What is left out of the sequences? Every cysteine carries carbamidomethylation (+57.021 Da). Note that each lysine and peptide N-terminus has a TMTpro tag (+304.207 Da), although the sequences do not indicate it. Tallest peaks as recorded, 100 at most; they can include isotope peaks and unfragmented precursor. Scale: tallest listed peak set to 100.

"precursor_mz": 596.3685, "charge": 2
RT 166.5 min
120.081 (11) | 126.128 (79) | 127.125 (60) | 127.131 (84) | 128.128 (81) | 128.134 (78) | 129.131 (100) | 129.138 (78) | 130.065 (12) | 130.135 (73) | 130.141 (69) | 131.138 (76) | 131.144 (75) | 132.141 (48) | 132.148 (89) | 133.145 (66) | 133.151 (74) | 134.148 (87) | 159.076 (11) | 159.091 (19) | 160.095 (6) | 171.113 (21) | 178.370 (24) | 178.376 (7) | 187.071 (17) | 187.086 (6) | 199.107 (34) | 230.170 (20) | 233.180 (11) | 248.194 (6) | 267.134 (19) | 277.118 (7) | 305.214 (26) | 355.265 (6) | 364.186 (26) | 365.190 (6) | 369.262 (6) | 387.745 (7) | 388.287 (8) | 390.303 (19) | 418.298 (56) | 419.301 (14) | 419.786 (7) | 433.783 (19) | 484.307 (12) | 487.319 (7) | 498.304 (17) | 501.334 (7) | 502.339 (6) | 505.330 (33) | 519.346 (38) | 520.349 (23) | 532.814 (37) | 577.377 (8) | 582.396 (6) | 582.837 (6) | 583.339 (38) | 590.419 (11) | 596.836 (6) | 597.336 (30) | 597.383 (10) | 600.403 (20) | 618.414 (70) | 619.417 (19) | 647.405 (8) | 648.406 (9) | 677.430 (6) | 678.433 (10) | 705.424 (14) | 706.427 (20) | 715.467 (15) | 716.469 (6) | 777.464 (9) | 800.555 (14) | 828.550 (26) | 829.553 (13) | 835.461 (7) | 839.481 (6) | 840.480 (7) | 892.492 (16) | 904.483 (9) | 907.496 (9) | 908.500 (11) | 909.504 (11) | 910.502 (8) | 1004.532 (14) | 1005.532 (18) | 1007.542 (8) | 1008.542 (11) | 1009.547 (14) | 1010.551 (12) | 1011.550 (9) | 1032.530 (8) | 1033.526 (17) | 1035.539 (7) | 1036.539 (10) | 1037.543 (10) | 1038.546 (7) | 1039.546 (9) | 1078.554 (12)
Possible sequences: {"ISLPLPTF": "secure, 99%"}
Modifications: only the fixed ones
Elemental formula: C52[13C]7H95N9[15N]2O14
Error: -0.9 ppm
Matched intensity: 66%
Cleavages seen: 6 of 7
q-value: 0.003
Protein match: Vimentin (Vim, P20152)
Position in protein: 411-418
Observed mass: 1190.722 Da
Order not shown by the fragments: T7-F8
Peak annotations:
ion	m/z
F immonium	120.08
reporter	126.13
reporter	127.13
reporter	127.13
reporter	128.13
reporter	128.13
reporter	129.13
reporter	129.14
reporter	130.14
reporter	130.14
reporter	131.14
reporter	131.14
reporter	132.14
reporter	132.15
reporter	133.15
reporter	133.15
reporter	134.15
y2	267.13
tag ion	305.21
y3	364.19
y3 M+1	365.19
a1	390.30
b1	418.30
b1 M+1	419.30
b2-H2O	487.32
b2	505.33
a3	590.42
b3-H2O	600.40
b3	618.41
b3 M+1	619.42
b4	715.47
b4 M+1	716.47
a5	800.56
b5	828.55
b5 M+1	829.55

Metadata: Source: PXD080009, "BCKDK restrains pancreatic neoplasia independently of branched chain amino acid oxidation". The sample comes from Mus musculus. Conditions of this sample: material: pancreas tissue; extract: phosphopeptide enrichment (Fe-NTA). Protease used: trypsin. The measurements used Orbitrap Fusion Lumos as the mass spectrometer and HCD for fragmentation.